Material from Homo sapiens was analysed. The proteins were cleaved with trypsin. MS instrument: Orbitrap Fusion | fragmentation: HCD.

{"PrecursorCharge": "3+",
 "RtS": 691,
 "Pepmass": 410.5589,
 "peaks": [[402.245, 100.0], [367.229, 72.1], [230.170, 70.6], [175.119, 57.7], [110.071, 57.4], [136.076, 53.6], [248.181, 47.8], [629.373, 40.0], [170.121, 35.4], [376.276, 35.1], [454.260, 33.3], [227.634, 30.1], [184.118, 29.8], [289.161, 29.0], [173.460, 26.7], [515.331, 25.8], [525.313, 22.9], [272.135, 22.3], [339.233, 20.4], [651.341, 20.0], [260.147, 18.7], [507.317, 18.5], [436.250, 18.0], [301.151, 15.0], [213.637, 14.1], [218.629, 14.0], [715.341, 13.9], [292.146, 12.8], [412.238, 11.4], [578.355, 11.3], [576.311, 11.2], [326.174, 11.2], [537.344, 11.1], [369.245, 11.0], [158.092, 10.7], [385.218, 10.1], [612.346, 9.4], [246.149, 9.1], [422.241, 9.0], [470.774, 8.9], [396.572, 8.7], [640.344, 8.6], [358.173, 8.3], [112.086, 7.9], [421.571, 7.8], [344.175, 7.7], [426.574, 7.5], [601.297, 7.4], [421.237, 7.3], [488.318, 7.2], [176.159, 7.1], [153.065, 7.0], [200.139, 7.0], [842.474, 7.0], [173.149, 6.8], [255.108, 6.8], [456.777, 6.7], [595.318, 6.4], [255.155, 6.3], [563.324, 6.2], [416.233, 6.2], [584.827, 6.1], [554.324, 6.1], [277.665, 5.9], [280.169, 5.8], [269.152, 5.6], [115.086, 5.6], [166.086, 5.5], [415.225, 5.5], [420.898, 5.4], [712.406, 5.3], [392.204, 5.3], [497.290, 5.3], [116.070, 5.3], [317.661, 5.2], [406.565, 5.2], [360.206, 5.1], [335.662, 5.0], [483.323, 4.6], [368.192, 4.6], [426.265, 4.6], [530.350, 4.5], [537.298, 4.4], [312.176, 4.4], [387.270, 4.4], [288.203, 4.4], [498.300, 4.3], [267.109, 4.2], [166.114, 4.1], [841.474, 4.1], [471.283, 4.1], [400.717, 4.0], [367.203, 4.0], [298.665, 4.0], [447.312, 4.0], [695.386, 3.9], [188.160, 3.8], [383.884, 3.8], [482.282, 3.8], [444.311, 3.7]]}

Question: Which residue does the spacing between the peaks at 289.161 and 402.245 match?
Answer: A residue mass of 113.084, that of leucine or isoleucine (L/I), matches the observed gap of 113.084.

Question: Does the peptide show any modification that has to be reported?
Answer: Yep: a TMT 6/10/11-plex tag on the N-terminus and oxidation on M3.

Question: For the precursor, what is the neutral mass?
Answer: Result 1228.655 Da; calc: (m/z − 1.00728) × 3.

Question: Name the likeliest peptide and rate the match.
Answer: [+229.1629]-HSM[+15.9949]NILNR - 0.99

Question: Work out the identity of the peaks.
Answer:
110.071  immonium H
112.086  immonium R-NH3
158.092  y1-NH3
175.119  y1
184.118  b1(2+)
218.629  b2-H2O(2+)
227.634  b2(2+)
230.170  intact tag
272.135  y2-NH3
289.161  y2
292.146  b3-H2O(2+)
301.151  b3(2+)
339.233  a1
358.173  b4(2+)
367.229  b1
385.218  y3-NH3
402.245  y3
426.265  a2
436.250  b2-H2O
454.260  b2
498.300  y4-NH3
515.331  y4
537.298  b3-CH4SO
601.297  b3
612.346  y5-NH3
629.373  y5
651.341  b4-CH4SO
712.406  y6-CH4SO
715.341  b4

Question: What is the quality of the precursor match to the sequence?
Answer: Calculation gives m/z 410.5589, hence an error of 0.0 ppm.

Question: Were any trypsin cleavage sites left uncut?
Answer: Missed sites: 0.

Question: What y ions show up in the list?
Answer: y1, y2, y3, y4 and y5.

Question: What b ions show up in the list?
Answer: b1, b2, b3 and b4.